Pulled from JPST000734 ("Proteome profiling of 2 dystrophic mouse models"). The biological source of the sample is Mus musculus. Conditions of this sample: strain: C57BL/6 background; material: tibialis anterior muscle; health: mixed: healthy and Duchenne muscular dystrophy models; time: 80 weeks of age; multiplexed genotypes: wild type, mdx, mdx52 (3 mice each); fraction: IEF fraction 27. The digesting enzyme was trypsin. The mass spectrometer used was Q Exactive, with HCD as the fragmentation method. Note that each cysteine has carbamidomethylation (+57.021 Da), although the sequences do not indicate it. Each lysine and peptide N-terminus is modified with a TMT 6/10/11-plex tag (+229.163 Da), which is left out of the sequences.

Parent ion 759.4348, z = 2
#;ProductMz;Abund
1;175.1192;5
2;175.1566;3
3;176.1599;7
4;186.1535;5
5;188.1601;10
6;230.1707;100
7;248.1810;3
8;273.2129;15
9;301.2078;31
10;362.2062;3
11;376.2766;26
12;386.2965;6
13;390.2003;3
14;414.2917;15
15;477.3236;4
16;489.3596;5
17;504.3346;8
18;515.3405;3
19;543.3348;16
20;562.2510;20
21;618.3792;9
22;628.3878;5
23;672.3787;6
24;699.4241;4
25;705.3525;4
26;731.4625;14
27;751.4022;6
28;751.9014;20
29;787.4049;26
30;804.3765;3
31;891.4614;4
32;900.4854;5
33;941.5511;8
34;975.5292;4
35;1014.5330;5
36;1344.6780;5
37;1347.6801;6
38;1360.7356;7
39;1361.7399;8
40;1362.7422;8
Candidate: ALEEDLNQK 99%
Modified residues: only the fixed ones | Formula: C60[13C]8H114N14[15N]2O22 | Theoretical neutral mass: 1516.8503 Da | Explained intensity: 65% | Cleavages seen: 8 of 8 | From protein: Serine/threonine-protein kinase 10 (Stk10, O55098) | Measured neutral mass: 1516.855 Da | Stretches of unproven order: none
Matched peaks: tag ion 230.17; b1 301.21; y1 376.28; b5 787.40; b3 543.33; a1 273.21; b2 414.29; y4 731.46; y3 618.38; y2 504.33; b4 672.38; a2 386.30; b7 1014.53; b6 900.49; y6 975.53; a3 515.34